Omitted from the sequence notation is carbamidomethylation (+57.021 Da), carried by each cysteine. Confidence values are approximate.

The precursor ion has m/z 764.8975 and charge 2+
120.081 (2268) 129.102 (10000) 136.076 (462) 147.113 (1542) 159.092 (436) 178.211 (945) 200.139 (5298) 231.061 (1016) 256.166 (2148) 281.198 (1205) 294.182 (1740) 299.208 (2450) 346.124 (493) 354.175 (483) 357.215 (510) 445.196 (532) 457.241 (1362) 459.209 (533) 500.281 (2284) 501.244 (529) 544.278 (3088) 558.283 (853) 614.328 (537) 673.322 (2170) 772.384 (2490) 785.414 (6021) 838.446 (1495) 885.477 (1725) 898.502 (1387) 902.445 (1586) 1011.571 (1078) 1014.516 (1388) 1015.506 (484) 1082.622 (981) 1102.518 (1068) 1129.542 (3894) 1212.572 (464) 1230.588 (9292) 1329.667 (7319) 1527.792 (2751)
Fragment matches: {"Imm-F": 120.08, "y1-H2O": 129.10, "Imm-Y": 136.08, "y1": 147.11, "b2": 200.14, "b3-H2O": 281.20, "y2": 294.18, "b3": 299.21, "int TDE": 346.12, "int VTDE": 445.20, "y3": 457.24, "int TDEI": 459.21, "y4": 544.28, "y5": 673.32, "y6": 772.38, "y7": 885.48, "y8": 1014.52, "y9": 1129.54, "y10-H2O": 1212.57, "y10": 1230.59, "y11": 1329.67}
Call: AKVTDEIVESYFK (99%)
Mods: none; Calculated monoisotopic mass: 1527.7821 Da; Protein: Tryptophan--tRNA ligase, cytoplasmic (LOC113498613, A0A7E5W1V2); Location: 385-397; Taxon: Trichoplusia ni; Residues whose order the peaks leave open: A1-K2

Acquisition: Species listed for the study: Spodoptera frugiperda and Trichoplusia ni. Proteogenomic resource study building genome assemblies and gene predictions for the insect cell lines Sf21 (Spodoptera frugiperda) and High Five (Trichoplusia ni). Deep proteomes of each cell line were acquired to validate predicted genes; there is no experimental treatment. Conditions of this sample: strain: High Five; material: cells; extract: tryptic peptides, high pH reversed-phase prefractionated; method: MaxQuant Andromeda peak list, HCD FTMS. Digestion enzyme: trypsin. Note that fragments of known charge are reported as if singly charged.